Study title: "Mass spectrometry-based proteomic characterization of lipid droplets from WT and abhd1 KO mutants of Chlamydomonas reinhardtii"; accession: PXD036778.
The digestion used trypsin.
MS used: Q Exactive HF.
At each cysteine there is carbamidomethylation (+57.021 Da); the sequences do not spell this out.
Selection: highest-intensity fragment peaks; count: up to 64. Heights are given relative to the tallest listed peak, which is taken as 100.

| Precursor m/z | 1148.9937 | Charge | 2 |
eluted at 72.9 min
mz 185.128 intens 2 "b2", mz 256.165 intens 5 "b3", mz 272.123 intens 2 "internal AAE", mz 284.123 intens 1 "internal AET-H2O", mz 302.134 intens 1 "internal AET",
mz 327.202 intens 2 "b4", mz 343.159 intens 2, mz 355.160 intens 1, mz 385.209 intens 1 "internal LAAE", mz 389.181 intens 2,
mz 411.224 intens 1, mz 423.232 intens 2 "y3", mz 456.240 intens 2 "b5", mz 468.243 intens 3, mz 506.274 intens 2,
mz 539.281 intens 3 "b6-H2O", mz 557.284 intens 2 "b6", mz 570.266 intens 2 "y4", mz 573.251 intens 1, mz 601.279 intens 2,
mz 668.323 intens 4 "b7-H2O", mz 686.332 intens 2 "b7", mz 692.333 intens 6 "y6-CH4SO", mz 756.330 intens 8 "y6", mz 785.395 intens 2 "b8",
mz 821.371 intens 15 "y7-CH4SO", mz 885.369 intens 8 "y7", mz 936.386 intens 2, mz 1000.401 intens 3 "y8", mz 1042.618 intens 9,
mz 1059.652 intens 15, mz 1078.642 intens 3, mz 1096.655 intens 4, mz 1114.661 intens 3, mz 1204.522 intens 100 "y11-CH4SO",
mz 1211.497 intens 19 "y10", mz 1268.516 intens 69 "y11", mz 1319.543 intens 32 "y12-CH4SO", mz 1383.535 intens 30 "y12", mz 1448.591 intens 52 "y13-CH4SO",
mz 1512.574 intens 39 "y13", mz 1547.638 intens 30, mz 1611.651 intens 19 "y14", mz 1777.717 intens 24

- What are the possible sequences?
  ALAAETEVEDGPNDEGEM(ox)FTR
P(correct): 0.99
Next best: none in contention

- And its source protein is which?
  Cytochrome c1 (cyc1, Q9FQ96), residues 136 to 156.

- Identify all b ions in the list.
  b2, b3, b4, b5, b6, b7 and b8.